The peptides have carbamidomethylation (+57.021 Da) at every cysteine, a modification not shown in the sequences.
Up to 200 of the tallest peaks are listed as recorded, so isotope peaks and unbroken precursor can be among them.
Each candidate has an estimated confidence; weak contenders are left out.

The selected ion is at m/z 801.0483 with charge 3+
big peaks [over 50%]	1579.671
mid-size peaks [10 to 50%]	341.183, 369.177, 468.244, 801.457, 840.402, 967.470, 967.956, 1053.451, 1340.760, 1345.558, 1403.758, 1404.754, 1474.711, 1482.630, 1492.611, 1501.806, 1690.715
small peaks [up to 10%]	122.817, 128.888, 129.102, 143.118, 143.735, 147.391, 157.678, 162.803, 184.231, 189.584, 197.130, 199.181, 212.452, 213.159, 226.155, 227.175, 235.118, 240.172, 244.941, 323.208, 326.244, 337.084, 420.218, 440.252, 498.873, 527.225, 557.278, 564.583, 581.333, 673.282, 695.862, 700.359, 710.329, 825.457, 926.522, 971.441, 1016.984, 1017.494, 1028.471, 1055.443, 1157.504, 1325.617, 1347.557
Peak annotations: internal LL-CO 199.181, internal IV 213.159, internal LL 227.175, internal PH 235.118, internal IVL 326.244, a4 341.183, b4 369.177, y4 420.218, a5 440.252, b5 468.244, y5 557.278, b6 581.333, y13²⁺ 673.282, y8 840.402, y18²⁺ 967.470, y9 971.441, y19²⁺ 1016.984, y19²⁺ iso1 1017.494, y10 1028.471, y11 1157.504, y13 1345.558, y14 1482.630, y15 1579.671, y16-NH3 1690.715
Suggested sequence: (pyro)-QSGIVLLQPHGMEGMGPEHSSAR 99%
Backbone bonds with an ion: 12 of 22 | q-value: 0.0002 | From protein: 2-oxoglutarate dehydrogenase, mitochondrial (LOC113495459, A0A7E5VP95) | Position in protein: 783-805 | Order not fixed by the main ion series: Q1-I4, L7-Q8, G11-M12, G16-E18, S20-R23

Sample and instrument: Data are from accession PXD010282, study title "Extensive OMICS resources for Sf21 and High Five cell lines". The study's record names Spodoptera frugiperda and Trichoplusia ni. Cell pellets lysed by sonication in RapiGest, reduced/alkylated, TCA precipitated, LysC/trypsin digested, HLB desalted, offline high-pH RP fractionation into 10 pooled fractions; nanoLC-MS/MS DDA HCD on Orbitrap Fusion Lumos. Conditions of this sample: strain: High Five; material: cells; extract: tryptic peptides, high pH reversed-phase prefractionated; method: MaxQuant Andromeda peak list, HCD FTMS. enzyme=trypsin. Fragment peaks have been charge-reduced to 1+ wherever their charge could be determined.